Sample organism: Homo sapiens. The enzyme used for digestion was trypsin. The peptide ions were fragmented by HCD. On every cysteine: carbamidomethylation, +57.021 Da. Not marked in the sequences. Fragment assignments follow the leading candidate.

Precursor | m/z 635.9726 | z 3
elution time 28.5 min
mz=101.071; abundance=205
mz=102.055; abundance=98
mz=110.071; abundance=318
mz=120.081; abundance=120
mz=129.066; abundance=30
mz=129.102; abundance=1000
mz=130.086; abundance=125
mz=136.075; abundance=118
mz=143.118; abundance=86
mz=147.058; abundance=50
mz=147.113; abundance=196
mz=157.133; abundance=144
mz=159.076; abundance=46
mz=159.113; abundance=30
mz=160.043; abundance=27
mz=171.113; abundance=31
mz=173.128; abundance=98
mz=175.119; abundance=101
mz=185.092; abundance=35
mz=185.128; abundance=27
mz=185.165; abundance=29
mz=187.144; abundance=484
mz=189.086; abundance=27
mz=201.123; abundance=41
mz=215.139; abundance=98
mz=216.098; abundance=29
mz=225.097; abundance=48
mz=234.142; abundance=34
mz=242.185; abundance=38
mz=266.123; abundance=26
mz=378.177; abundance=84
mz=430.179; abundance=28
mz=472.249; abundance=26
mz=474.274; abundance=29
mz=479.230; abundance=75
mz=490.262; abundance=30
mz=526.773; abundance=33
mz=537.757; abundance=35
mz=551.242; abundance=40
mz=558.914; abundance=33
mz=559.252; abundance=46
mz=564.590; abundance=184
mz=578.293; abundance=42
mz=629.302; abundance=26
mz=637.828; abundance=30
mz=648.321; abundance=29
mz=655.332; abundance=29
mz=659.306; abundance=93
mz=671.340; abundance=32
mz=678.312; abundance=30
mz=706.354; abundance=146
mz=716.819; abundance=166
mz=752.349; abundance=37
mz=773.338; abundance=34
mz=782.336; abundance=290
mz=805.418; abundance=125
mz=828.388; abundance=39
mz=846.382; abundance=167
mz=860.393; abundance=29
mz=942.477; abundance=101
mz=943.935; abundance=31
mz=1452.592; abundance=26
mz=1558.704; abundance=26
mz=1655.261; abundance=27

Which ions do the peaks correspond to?
y1 at 147.11, y3 at 378.18, y4 at 479.23, y5 at 578.29, y6 at 706.35, y7 at 805.42, y8 at 942.48, y12²⁺ at 659.31, y13²⁺ at 716.82, y14²⁺ at 782.34, y15²⁺ at 846.38, y15³⁺ at 564.59, b2 at 215.14, b4 at 474.27, b10²⁺ at 551.24, y1-H2O at 129.10, y1-NH3 at 130.09, y2-NH3 at 201.12, y10-H2O²⁺ at 526.77, y14-H2O²⁺ at 773.34, a2 at 187.14, int. GA at 129.07, int. SGA at 216.10, int. LK at 242.19, int. GAH at 266.12, immonium Q at 101.07, immonium H at 110.07

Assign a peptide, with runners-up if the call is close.
- TLKMDCSGAHVQVTCAK	99%